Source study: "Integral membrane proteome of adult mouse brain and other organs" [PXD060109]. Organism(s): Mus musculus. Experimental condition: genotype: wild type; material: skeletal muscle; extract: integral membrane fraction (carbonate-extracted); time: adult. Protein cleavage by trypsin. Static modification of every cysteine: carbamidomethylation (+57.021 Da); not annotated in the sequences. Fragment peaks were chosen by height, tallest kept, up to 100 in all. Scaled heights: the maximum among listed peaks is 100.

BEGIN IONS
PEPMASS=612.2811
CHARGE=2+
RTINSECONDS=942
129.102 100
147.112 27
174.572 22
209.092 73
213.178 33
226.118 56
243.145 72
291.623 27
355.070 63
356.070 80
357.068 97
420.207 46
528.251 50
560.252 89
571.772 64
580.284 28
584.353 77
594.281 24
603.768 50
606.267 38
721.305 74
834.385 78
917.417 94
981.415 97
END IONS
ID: NKM[Oxidation]IDGESGEK
P(correct): 99%
Modifications: oxidation on M3; Calculated mass: 1222.5500 Da; Error: -1.9 ppm; Matched intensity: 52%; Cleavages seen: 6 of 10; Source protein: Voltage-dependent calcium channel subunit alpha-2/delta-1 (Cacna2d1, O08532); Organism: Mus musculus; Order not shown by the fragments: N1-K2, G6-E7, S8-E10
Peak annotations:
147.112 y1
420.207 y4
606.267 y6
721.305 y7
834.385 y8
981.415 y9
243.145 b2
129.102 y1-H2O
917.417 y9-CH4SO
226.118 b2-NH3
580.284 prec-CH4SO²⁺
603.768 prec-NH3²⁺